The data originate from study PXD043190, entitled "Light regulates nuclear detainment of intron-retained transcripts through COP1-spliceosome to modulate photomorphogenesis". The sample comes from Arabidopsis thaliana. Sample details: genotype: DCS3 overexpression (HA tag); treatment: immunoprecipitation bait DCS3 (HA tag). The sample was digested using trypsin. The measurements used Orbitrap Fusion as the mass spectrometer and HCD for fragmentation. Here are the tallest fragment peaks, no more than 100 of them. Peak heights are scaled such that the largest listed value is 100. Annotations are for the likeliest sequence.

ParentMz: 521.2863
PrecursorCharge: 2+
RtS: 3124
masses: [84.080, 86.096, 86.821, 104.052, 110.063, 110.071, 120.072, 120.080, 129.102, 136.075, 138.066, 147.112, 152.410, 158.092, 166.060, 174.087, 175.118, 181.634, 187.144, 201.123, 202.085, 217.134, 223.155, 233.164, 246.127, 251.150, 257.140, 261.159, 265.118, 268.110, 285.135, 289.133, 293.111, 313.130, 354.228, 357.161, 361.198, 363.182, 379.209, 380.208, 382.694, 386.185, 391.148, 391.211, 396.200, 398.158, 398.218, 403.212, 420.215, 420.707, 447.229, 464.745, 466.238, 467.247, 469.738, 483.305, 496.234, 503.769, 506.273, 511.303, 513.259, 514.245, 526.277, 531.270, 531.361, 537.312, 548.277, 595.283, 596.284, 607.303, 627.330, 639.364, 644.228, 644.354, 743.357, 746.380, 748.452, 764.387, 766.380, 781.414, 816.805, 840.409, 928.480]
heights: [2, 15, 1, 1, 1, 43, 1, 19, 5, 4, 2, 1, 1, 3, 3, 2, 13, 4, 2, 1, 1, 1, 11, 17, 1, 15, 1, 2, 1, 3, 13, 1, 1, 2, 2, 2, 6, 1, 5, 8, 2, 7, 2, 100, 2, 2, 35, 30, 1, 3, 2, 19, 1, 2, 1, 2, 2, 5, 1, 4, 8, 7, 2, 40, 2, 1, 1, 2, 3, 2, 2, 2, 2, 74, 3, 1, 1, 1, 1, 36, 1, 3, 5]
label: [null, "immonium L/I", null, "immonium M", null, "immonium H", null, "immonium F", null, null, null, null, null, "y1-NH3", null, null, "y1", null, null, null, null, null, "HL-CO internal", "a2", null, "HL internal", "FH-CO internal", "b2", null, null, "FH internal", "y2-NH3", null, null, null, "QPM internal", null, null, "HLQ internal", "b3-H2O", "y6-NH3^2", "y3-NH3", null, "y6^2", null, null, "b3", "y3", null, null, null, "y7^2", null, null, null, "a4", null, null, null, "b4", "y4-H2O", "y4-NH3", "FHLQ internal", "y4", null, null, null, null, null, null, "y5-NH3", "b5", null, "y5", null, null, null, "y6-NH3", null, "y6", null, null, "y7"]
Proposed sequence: LFHLQPMR
ID confidence: fair
Also possible: IFHLQPMR, speculative
The I/L forms fit the peaks equally well.